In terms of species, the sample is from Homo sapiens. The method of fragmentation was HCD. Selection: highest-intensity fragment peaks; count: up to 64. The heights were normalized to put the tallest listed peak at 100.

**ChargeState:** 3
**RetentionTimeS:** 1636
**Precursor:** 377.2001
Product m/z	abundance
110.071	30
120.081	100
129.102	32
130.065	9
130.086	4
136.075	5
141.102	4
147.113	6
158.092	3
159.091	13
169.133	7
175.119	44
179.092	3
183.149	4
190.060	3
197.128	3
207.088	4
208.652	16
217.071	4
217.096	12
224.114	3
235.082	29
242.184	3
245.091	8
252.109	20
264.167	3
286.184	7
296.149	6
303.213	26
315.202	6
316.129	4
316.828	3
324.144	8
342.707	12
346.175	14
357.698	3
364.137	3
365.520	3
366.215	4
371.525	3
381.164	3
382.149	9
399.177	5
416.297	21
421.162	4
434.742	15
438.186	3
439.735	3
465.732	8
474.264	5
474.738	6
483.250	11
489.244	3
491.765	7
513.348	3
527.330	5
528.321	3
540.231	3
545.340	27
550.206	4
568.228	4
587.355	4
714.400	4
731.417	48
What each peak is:
208.65	y4 2+
545.34	y5 +E
731.42	y6 +W
366.22	y6 2+
434.74	y7 2+ +H
491.77	y8 2+ +N
527.33	y5-H2O
264.17	y5-H2O 2+
357.70	y6-NH3 2+
483.25	y8-NH3 2+
371.53	p-NH3 3+
110.07	imm(H)
120.08	imm(F)
159.09	imm(W)
Best match: FNHWELKGV
Reliability: good
Elemental formula: C54H76N14O13 | Intensity explained: 42% | Source protein: Bifunctional glutamate/proline--tRNA ligase (EPRS1, P07814) | Order taken from the database: L6-V9